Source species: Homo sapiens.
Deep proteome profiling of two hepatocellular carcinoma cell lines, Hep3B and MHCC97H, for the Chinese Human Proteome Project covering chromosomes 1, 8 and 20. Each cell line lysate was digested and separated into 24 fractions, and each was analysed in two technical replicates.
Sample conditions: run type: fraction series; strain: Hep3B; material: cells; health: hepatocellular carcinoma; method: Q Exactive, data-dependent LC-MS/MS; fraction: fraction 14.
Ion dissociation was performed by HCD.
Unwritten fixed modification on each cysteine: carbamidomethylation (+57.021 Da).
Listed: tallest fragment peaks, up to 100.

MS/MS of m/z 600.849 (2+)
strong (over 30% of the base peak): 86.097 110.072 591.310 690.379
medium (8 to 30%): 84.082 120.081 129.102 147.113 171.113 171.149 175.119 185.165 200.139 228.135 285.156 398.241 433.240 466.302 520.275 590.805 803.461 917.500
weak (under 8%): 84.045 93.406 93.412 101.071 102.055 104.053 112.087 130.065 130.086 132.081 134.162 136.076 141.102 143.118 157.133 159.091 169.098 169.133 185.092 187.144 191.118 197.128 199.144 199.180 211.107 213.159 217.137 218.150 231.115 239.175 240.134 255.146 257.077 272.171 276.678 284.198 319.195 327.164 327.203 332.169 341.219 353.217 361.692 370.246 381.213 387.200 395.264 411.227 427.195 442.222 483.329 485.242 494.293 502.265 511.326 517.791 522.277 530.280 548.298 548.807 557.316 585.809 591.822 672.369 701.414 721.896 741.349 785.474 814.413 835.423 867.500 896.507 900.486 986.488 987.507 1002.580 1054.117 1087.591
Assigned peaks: 147.113 = y1 | 218.150 = y2 | 319.195 = y3 | 433.240 = y5 | 520.275 = y6 | 591.310 = y7 | 690.379 = y8 | 803.461 = y9 | 917.500 = y10 | 171.113 = b2 | 284.198 = b3 | 398.241 = b4 | 511.326 = b5 | 129.102 = y1-H2O | 130.086 = y1-NH3 | 200.139 = y2-H2O | 502.265 = y6-H2O | 672.369 = y8-H2O | 900.486 = y10-NH3 | 381.213 = b4-NH3 | 494.293 = b5-NH3 | 143.118 = a2 | 370.246 = a4 | 483.329 = a5 | 185.165 = internal-LV-CO | 213.159 = internal-LV | 228.135 = internal-LN | 285.156 = internal-GLN | 327.203 = internal-NLV | 341.219 = internal-LNL | 84.082 = immonium K-NH3 | 86.097 = immonium L/I
Interpretation: LGLNLVASGGTAK, 99%
Mods: none
Elemental formula: C52H93N15O17
Protein: Bifunctional purine biosynthesis protein ATIC (ATIC, P31939)
Location: 27-39
Organism: Homo sapiens
Precursor neutral mass: 1199.683 Da